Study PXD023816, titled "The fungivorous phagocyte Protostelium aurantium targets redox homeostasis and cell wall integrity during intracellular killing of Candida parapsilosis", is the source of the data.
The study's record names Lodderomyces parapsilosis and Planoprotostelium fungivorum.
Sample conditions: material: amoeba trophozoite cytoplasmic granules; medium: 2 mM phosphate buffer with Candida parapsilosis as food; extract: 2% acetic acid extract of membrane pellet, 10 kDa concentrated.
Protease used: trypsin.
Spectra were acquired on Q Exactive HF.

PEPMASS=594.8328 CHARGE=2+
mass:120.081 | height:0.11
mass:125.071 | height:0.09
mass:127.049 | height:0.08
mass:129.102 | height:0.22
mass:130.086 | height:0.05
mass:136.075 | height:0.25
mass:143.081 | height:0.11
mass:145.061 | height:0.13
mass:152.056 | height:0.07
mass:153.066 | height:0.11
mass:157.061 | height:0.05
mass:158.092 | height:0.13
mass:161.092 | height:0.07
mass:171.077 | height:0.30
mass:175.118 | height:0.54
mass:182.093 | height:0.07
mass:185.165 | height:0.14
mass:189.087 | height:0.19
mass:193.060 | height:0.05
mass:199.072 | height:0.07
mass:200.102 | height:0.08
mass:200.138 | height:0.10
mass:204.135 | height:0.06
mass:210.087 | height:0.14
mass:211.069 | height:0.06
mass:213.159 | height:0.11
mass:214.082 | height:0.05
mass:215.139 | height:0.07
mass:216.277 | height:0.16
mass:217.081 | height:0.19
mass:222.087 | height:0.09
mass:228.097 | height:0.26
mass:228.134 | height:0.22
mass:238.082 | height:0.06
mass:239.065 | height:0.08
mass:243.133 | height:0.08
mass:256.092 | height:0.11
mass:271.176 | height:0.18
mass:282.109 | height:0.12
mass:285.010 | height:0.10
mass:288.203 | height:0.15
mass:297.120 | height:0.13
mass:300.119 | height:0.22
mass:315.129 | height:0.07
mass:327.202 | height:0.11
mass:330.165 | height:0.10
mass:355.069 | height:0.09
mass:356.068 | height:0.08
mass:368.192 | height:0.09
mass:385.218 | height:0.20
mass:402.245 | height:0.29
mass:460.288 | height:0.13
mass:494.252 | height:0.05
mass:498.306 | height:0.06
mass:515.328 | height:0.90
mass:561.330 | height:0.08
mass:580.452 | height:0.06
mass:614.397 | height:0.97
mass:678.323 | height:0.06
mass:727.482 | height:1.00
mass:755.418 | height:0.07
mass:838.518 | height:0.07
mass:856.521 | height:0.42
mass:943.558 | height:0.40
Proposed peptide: GSTSELVINLR - 99%
Modifications: none
Precursor mass error: +0.0 ppm
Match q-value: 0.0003
Protein match: Uncharacterized protein (PROFUN_08293, A0A2P6NJZ3)
Position in protein: 424-434
Precursor neutral mass: 1187.651 Da
Order not shown by the fragments: G1-S2
Assigned peaks:
mass:120.081 | height:0.11 | label:?
mass:125.071 | height:0.09 | label:?
mass:127.049 | height:0.08 | label:b2-H2O
mass:129.102 | height:0.22 | label:?
mass:130.086 | height:0.05 | label:?
mass:136.075 | height:0.25 | label:?
mass:143.081 | height:0.11 | label:?
mass:145.061 | height:0.13 | label:b2
mass:152.056 | height:0.07 | label:?
mass:153.066 | height:0.11 | label:?
mass:157.061 | height:0.05 | label:?
mass:158.092 | height:0.13 | label:y1-NH3
mass:161.092 | height:0.07 | label:int ST-CO
mass:171.077 | height:0.30 | label:int ST-H2O
mass:175.118 | height:0.54 | label:y1
mass:182.093 | height:0.07 | label:?
mass:185.165 | height:0.14 | label:int LV-CO
mass:189.087 | height:0.19 | label:int ST
mass:193.060 | height:0.05 | label:?
mass:199.072 | height:0.07 | label:int SE-H2O
mass:200.102 | height:0.08 | label:?
mass:200.138 | height:0.10 | label:int IN-CO
mass:204.135 | height:0.06 | label:?
mass:210.087 | height:0.14 | label:?
mass:211.069 | height:0.06 | label:?
mass:213.159 | height:0.11 | label:int LV
mass:214.082 | height:0.05 | label:?
mass:215.139 | height:0.07 | label:int EL-CO
mass:216.277 | height:0.16 | label:?
mass:217.081 | height:0.19 | label:int SE
mass:222.087 | height:0.09 | label:?
mass:228.097 | height:0.26 | label:b3-H2O
mass:228.134 | height:0.22 | label:int IN
mass:238.082 | height:0.06 | label:?
mass:239.065 | height:0.08 | label:?
mass:243.133 | height:0.08 | label:int EL
mass:256.092 | height:0.11 | label:?
mass:271.176 | height:0.18 | label:y2-NH3
mass:282.109 | height:0.12 | label:?
mass:285.010 | height:0.10 | label:?
mass:288.203 | height:0.15 | label:y2
mass:297.120 | height:0.13 | label:?
mass:300.119 | height:0.22 | label:?
mass:315.129 | height:0.07 | label:b4-H2O
mass:327.202 | height:0.11 | label:int VIN
mass:330.165 | height:0.10 | label:int SEL
mass:355.069 | height:0.09 | label:?
mass:356.068 | height:0.08 | label:?
mass:368.192 | height:0.09 | label:?
mass:385.218 | height:0.20 | label:y3-NH3
mass:402.245 | height:0.29 | label:y3
mass:460.288 | height:0.13 | label:?
mass:494.252 | height:0.05 | label:?
mass:498.306 | height:0.06 | label:y4-NH3
mass:515.328 | height:0.90 | label:y4
mass:561.330 | height:0.08 | label:?
mass:580.452 | height:0.06 | label:?
mass:614.397 | height:0.97 | label:y5
mass:678.323 | height:0.06 | label:?
mass:727.482 | height:1.00 | label:y6
mass:755.418 | height:0.07 | label:?
mass:838.518 | height:0.07 | label:y7-H2O
mass:856.521 | height:0.42 | label:y7
mass:943.558 | height:0.40 | label:y8